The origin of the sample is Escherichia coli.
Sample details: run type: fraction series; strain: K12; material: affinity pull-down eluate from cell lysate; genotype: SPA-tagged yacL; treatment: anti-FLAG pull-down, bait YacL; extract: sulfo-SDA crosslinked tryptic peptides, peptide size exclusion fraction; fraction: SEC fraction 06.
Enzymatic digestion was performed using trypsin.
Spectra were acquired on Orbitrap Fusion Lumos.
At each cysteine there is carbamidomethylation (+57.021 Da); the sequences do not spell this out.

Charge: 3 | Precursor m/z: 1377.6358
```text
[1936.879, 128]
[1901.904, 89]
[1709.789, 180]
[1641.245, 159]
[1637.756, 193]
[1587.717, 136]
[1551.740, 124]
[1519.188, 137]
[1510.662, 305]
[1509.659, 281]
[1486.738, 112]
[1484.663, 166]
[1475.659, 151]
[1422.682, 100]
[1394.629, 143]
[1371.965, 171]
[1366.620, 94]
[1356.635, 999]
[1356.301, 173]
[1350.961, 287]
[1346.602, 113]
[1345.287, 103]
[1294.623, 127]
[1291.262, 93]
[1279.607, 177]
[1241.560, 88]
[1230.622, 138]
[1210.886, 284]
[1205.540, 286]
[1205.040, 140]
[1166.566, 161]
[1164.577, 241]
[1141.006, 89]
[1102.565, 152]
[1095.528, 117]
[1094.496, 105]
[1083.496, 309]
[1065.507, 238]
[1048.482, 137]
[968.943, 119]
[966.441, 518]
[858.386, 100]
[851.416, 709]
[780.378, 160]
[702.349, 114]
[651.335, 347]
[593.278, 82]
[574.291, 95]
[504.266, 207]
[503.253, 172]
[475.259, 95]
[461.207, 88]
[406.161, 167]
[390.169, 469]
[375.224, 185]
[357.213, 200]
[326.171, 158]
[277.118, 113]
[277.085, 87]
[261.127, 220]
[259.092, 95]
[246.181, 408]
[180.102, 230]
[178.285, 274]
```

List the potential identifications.
LM(ox)EIAQQQHAQQQTAGADASANNAKDDDVVDAEFEEVK
Estimated confidence: almost certain, 99%

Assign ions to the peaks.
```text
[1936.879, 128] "y17"
[1901.904, 89] "b18-CH4SO"
[1709.789, 180] "?"
[1641.245, 159] "?"
[1637.756, 193] "y14"
[1587.717, 136] "?"
[1551.740, 124] "?"
[1519.188, 137] "?"
[1510.662, 305] "y13 isotope"
[1509.659, 281] "y13"
[1486.738, 112] "b13-CH4SO"
[1484.663, 166] "?"
[1475.659, 151] "b28-NH3++"
[1422.682, 100] "b12"
[1394.629, 143] "y12"
[1371.965, 171] "precursor-NH3+++"
[1366.620, 94] "?"
[1356.635, 999] "?"
[1356.301, 173] "precursor-CH4SO+++"
[1350.961, 287] "?"
[1346.602, 113] "y26-NH3++"
[1345.287, 103] "?"
[1294.623, 127] "b11"
[1291.262, 93] "?"
[1279.607, 177] "y11"
[1241.560, 88] "?"
[1230.622, 138] "b11-CH4SO"
[1210.886, 284] "?"
[1205.540, 286] "y23++ isotope"
[1205.040, 140] "y23++"
[1166.566, 161] "b10"
[1164.577, 241] "y10"
[1141.006, 89] "y21++"
[1102.565, 152] "b10-CH4SO"
[1095.528, 117] "b9"
[1094.496, 105] "?"
[1083.496, 309] "y20++"
[1065.507, 238] "y9"
[1048.482, 137] "y9-NH3"
[968.943, 119] "y17++"
[966.441, 518] "y8"
[858.386, 100] "?"
[851.416, 709] "y7"
[780.378, 160] "y6"
[702.349, 114] "b6"
[651.335, 347] "y5"
[593.278, 82] "?"
[574.291, 95] "b5"
[504.266, 207] "y4"
[503.253, 172] "b4"
[475.259, 95] "a4"
[461.207, 88] "internal M(ox)EIA"
[406.161, 167] "internal EFE"
[390.169, 469] "b3"
[375.224, 185] "y3"
[357.213, 200] "y3-H2O"
[326.171, 158] "y5++"
[277.118, 113] "internal EF"
[277.085, 87] "internal M(ox)E"
[261.127, 220] "b2"
[259.092, 95] "internal EE"
[246.181, 408] "y2"
[180.102, 230] "?"
[178.285, 274] "?"
```

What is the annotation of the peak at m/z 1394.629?
For m/z 1394.629, the assignment is y12: the last 12 residues (DDVVDAEFEEVK), charge 1+.

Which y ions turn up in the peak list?
y2, y3, y4, y5, y6, y7, y8, y9, y10, y11, y12, y13, y14, y17, y20, y21 and y23.

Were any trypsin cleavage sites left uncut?
The enzyme failed to cut after K25, giving a count of 1.

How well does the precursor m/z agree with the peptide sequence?
Theoretical m/z 1377.6330; mass error +2.1 ppm.